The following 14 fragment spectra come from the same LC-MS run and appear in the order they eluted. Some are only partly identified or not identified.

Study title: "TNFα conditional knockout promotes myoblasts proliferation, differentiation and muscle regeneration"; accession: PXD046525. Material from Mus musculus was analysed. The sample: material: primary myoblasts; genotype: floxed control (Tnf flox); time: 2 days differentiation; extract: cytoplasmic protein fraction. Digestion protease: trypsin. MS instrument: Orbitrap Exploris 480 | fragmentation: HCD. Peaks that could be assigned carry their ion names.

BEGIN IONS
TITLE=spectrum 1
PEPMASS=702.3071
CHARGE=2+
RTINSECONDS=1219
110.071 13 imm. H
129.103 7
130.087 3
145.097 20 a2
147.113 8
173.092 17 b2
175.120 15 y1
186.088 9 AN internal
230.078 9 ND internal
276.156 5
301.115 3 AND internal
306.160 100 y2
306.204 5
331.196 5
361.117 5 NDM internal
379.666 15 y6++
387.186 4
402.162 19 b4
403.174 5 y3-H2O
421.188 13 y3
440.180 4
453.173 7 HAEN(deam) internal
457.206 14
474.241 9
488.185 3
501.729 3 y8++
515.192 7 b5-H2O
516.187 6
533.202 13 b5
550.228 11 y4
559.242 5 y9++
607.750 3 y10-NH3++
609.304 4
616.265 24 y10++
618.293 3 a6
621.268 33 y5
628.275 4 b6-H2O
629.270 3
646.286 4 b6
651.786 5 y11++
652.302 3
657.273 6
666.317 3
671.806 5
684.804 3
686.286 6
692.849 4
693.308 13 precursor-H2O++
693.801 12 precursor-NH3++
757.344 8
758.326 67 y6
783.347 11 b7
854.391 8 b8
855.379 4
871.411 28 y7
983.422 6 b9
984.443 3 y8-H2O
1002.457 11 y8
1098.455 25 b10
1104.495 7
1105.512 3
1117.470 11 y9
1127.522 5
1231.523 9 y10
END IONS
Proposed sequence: TANDMIHAEN(deam)MR, confident, 99%
Cleavages seen: 11 of 11; Protein: Moesin (Msn, P26041); Residues the ladder does not order: none

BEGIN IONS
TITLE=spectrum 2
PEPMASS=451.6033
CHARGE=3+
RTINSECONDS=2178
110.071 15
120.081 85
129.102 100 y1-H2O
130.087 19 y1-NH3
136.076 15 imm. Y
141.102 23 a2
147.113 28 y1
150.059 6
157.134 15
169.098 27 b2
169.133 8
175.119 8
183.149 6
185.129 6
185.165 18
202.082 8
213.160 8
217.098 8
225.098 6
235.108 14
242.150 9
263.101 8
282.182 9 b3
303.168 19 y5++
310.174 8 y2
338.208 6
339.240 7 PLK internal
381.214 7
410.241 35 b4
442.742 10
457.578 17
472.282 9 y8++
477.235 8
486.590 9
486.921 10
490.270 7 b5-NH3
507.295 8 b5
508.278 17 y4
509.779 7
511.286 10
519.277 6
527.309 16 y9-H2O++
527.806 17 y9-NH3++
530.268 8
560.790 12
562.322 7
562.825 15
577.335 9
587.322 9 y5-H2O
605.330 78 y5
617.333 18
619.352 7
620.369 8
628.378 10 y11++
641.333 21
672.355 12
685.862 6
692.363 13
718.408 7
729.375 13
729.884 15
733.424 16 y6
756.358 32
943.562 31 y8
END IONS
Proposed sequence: PAIQPLKPPTYK, confident, 99%
Cleavages seen: 10 of 11; Protein: Small ribosomal subunit protein mS22 (Mrps22, Q9CXW2); Residues the ladder does not order: P9-T10

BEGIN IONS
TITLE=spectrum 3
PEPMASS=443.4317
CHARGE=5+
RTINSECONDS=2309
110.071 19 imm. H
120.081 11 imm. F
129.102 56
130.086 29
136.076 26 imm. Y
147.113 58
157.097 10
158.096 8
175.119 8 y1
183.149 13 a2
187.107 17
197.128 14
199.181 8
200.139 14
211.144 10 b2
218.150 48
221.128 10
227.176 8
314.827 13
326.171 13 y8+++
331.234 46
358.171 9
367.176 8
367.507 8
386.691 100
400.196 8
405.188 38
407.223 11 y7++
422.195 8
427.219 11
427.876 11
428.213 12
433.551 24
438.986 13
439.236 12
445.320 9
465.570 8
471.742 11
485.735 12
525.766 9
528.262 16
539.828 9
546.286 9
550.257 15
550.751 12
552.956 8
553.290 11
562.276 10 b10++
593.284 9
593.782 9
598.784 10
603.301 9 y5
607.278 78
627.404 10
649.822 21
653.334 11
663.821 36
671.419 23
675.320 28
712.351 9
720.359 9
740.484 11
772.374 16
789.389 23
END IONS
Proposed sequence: LPSVHPHHSMLYPLSHGFR as its M+1 isotope, tentative, 40% or anything else, tentative, 60%

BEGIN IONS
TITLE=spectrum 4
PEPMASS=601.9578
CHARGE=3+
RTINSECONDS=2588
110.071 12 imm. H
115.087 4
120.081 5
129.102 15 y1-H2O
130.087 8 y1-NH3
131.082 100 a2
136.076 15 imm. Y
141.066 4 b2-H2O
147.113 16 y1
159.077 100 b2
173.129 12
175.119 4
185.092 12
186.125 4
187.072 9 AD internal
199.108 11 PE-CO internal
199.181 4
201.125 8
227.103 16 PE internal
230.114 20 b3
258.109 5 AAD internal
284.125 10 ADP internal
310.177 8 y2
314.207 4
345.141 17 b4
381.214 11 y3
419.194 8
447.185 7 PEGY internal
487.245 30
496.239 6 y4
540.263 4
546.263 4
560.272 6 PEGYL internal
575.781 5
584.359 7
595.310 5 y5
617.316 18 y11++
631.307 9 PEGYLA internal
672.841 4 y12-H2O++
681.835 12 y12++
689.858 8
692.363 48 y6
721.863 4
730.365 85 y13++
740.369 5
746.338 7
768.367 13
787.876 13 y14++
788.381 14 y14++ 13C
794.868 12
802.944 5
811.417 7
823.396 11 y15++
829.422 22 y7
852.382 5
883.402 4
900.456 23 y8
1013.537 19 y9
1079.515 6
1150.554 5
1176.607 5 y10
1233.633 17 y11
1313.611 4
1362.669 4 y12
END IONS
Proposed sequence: SAADPEGYLAHPVN(deam)AYK, confident, 99%
Cleavages seen: 15 of 16; Protein: Prolyl 4-hydroxylase subunit alpha-2 (P4ha2, Q60716); Residues the ladder does not order: S1-A2

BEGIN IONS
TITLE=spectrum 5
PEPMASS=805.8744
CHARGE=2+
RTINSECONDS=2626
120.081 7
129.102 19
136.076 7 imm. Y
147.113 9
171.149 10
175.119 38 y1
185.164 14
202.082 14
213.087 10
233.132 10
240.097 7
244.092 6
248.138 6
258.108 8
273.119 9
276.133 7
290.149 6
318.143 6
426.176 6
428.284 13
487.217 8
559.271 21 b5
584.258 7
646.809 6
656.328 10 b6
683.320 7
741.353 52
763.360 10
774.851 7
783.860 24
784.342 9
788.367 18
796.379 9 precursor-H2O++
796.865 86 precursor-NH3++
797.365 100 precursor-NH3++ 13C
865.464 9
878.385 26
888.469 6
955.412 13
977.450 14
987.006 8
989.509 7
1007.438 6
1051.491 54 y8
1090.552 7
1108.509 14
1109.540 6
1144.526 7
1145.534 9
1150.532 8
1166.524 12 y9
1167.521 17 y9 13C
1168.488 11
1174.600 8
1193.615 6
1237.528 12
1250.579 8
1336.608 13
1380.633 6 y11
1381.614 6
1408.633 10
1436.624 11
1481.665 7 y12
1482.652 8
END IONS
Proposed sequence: KTDVDPLDEVC(cam)YR as its M+1 isotope, fairly confident, 90%
Cleavages seen: 6 of 12; Protein: DENN domain-containing protein 4C (Dennd4c, A6H8H2); Residues the ladder does not order: D3-V4, L7-Y12

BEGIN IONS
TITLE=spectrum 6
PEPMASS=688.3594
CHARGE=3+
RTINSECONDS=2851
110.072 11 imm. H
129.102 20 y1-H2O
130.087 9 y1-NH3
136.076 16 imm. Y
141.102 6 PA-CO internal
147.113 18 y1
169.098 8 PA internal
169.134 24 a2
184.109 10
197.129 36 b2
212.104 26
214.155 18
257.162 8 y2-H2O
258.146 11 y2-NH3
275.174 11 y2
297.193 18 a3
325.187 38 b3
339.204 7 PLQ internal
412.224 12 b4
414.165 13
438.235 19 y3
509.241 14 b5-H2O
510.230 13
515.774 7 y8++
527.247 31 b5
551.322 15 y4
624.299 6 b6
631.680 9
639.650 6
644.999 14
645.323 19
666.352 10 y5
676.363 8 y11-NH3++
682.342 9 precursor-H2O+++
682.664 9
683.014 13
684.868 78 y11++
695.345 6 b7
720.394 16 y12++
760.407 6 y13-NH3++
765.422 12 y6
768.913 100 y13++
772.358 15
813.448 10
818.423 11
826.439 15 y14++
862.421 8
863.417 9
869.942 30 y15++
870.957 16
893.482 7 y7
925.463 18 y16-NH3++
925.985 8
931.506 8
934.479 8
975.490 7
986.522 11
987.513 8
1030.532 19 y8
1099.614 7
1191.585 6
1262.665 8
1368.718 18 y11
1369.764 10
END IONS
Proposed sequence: (+26)-LGQSDPAPLQHQVDIYQK, fairly confident, 85% or anything else, doubtful, 15%
Cleavages seen: 14 of 17; Residues the ladder does not order: L1-G2, P8-Q10

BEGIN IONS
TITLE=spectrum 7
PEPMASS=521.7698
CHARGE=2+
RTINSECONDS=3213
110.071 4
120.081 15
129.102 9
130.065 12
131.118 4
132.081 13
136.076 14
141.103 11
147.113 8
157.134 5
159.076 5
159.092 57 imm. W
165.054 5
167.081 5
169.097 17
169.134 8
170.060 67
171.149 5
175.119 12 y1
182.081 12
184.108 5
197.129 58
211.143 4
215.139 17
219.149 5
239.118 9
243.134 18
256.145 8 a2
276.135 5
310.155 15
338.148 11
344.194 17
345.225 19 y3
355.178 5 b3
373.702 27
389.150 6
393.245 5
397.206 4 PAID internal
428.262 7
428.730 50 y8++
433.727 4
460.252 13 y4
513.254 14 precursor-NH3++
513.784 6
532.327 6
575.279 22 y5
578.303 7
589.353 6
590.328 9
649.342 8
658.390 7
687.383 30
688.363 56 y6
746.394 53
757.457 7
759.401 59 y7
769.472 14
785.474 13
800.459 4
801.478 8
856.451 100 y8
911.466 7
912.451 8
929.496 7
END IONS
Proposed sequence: WPAIDDGLR, confident, 99%
Cleavages seen: 7 of 8; Protein: 5'-3' exonuclease PLD3 (Pld3, O35405); Residues the ladder does not order: G7-L8

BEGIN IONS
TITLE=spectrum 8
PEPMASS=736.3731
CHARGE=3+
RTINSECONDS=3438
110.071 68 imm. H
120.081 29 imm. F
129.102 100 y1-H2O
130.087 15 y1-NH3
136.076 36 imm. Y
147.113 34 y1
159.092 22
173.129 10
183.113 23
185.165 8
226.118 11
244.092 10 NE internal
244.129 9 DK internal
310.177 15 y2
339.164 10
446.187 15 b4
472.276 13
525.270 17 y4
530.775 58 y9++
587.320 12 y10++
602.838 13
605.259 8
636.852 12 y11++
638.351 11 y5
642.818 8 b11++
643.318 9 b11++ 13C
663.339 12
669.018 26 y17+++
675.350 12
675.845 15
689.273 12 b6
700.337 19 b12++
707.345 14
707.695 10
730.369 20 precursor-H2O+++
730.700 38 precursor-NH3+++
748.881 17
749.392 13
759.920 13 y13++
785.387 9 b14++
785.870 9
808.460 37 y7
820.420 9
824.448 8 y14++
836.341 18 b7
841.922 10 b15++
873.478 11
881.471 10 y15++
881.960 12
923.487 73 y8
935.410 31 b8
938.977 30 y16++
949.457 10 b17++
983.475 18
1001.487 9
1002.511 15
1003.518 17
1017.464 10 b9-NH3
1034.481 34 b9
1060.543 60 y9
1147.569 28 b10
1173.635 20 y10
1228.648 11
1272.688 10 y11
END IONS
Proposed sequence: SDKDNEFVVIHN(deam)GIITNYK, confident, 99%
Cleavages seen: 15 of 18; Protein: Glutamine--fructose-6-phosphate aminotransferase [isomerizing] 2 (Gfpt2, Q9Z2Z9); Residues the ladder does not order: S1-D2, G13-I14, T16-N17

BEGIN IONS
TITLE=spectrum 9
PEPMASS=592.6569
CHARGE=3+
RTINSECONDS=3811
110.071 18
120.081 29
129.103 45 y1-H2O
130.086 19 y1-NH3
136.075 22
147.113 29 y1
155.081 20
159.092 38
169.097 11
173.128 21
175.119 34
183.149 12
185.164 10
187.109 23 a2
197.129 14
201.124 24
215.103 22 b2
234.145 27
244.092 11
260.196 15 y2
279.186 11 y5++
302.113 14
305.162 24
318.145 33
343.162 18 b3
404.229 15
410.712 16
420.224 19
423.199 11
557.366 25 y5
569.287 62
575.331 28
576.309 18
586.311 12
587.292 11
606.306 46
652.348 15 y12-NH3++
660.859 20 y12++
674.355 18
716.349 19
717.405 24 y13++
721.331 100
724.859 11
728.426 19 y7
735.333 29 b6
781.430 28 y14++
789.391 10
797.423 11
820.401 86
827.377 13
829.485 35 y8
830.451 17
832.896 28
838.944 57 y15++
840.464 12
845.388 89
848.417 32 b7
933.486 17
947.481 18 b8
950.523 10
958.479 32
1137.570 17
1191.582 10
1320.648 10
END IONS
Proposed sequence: VDQIQEIVTGNPTVIK, carrying a sodium ion in place of a proton (+21.982 Da) at an undetermined site, fairly confident, 90%
Protein: Ras GTPase-activating-like protein IQGAP1 (Iqgap1, Q9JKF1)

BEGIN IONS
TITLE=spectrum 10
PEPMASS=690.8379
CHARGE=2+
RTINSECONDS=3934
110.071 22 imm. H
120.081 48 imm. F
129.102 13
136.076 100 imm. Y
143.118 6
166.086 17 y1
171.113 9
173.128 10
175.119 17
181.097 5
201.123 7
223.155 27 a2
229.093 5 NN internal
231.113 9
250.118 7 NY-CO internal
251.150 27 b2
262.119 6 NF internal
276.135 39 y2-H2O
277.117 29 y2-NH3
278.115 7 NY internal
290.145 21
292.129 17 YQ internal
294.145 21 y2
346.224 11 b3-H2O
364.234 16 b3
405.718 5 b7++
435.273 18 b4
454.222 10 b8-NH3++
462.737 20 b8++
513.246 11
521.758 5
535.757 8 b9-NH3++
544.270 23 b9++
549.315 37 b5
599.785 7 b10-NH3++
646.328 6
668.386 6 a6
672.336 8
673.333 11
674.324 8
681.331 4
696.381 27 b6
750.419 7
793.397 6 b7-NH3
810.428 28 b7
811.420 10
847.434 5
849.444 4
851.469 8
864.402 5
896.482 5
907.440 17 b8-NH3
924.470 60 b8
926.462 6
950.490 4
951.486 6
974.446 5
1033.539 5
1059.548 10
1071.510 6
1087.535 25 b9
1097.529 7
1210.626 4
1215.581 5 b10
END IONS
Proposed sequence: HILANFNNYQF, confident, 99%
Cleavages seen: 9 of 10; Protein: Translationally-controlled tumor protein (Tpt1, P63028); Residues the ladder does not order: H1-I2

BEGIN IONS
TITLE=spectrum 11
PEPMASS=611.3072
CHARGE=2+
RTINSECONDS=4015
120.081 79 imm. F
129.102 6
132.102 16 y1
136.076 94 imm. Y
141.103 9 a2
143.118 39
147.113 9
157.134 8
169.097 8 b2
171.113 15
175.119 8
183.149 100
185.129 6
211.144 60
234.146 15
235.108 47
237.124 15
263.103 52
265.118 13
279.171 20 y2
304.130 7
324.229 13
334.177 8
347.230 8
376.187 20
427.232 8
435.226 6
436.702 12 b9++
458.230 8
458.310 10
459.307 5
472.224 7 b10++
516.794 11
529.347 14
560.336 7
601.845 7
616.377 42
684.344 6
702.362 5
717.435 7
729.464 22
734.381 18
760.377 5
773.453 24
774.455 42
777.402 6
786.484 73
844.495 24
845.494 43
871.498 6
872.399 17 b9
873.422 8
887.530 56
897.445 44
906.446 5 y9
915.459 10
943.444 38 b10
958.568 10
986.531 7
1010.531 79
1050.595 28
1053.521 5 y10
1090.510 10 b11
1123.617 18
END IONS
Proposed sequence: APFAAHGYGAFL, tentative, 50% or anything else, tentative, 50%

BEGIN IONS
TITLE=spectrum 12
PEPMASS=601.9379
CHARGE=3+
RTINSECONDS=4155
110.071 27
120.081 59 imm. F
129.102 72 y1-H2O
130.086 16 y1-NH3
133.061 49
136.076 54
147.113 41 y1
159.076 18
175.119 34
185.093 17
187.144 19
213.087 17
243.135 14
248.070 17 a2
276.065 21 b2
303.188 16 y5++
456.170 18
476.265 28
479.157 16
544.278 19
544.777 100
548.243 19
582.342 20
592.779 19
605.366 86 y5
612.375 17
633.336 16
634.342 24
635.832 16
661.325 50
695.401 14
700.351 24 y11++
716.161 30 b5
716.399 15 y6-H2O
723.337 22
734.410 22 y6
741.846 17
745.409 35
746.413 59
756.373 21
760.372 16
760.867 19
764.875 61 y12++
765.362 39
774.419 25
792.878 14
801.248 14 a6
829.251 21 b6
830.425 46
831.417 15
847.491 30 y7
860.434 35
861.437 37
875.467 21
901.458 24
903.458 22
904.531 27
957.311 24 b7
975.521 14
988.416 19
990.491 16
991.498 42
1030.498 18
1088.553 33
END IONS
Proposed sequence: DC(cam)EEC(cam)IQLEPTFIK with a sodium ion in place of a proton (+21.982 Da); the site is not settled, fairly confident, 90%
Protein: Stress-induced-phosphoprotein 1 (Stip1, Q60864)

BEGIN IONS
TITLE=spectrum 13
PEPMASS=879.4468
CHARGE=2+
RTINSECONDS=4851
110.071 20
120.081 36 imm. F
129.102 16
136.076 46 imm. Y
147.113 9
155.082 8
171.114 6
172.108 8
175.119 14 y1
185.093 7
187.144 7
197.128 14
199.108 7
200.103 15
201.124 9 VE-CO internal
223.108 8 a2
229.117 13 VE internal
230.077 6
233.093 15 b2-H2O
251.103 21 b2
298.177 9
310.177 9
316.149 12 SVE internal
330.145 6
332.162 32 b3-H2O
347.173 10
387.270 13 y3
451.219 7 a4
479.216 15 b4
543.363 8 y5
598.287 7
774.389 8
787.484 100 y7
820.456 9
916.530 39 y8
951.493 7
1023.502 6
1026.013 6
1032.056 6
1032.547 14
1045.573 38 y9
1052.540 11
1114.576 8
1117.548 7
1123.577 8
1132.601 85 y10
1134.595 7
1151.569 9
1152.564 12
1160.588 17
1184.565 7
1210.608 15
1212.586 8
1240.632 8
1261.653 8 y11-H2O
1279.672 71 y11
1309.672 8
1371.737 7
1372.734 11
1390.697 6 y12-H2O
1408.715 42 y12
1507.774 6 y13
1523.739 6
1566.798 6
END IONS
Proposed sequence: YSVEFSEEPFGVIVR, confident, 99%
Cleavages seen: 10 of 14; Protein: Lysosomal alpha-glucosidase (Gaa, P70699); Residues the ladder does not order: Y1-S2, P9-F10, G11-V12, I13-V14

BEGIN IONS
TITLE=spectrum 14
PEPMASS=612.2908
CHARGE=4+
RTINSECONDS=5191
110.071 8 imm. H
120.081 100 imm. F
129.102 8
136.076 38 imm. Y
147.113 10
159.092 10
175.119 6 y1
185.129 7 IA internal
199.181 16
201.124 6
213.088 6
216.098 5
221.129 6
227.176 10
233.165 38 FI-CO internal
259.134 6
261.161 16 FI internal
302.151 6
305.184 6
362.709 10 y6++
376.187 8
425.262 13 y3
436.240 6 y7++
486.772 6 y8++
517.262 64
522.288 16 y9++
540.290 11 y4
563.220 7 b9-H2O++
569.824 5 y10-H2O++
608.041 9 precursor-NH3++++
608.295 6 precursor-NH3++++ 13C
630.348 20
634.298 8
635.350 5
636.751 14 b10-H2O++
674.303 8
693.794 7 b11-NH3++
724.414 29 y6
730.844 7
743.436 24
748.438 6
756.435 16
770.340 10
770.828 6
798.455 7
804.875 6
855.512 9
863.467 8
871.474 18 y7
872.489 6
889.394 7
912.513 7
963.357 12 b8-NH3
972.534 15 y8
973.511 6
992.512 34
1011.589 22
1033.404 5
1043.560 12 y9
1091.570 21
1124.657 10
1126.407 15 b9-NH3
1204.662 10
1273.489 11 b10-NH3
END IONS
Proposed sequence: QEGYDHSYYFIATFIADHIR, fairly confident, 90%
Cleavages seen: 7 of 19; Protein: S-formylglutathione hydrolase (Esd, Q9R0P3); Residues the ladder does not order: Q1-I11, I15-A16, H18-I19